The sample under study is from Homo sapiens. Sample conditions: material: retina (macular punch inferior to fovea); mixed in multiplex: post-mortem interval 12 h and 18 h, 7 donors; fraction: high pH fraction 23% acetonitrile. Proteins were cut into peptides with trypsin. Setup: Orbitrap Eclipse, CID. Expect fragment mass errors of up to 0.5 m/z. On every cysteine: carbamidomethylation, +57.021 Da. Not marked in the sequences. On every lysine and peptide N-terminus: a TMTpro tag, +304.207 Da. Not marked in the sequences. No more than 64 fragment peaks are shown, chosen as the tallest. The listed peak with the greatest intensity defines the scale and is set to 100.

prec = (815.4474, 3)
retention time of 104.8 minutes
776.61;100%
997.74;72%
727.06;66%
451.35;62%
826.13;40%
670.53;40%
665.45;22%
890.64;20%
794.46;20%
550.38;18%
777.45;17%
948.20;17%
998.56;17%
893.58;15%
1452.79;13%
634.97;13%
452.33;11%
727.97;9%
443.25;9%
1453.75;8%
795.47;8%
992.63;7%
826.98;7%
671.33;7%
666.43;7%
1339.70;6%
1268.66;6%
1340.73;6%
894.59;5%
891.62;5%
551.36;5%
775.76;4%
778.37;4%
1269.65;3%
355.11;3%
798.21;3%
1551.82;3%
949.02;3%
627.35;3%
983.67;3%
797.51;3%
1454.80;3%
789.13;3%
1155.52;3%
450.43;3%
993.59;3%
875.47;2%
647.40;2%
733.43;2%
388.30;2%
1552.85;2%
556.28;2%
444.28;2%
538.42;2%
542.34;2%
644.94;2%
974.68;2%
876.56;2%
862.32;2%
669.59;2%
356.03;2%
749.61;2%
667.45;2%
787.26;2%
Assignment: LEGEFCDIAIVVEDVK, confident, 99%
Elemental formula: C97[13C]14H180N20[15N]4O34S
Error: +1.6 ppm
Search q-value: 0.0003
Protein match: Zinc finger and BTB domain-containing protein 14 (ZBTB14, O43829)
Protein's organism: Homo sapiens
Precursor neutral mass: 2443.320 Da
Residues the ladder does not order: L1-E4, F5-D7
Assigned peaks: {"b11^2": 776.61, "b15^2": 997.74, "b10^2": 727.06, "y1": 451.35, "b12^2": 826.13, "b9^2": 670.53, "y3": 665.45, "b13^2": 890.64, "y4": 794.46, "y2": 550.38, "b14^2": 948.20, "y5": 893.58, "b10": 1452.79, "b8^2": 634.97, "y1 isotope": 452.33, "b10 isotope": 1453.75, "y4 isotope": 795.47, "y6": 992.63, "y3 isotope": 666.43, "b9": 1339.70, "b8": 1268.66, "b9 isotope": 1340.73, "y5 isotope": 894.59, "y2 isotope": 551.36, "b8 isotope": 1269.65, "b11": 1551.82, "b7": 1155.52, "y6 isotope": 993.59, "y5-H2O": 875.47, "y3-H2O": 647.40, "b4": 733.43, "b11 isotope": 1552.85}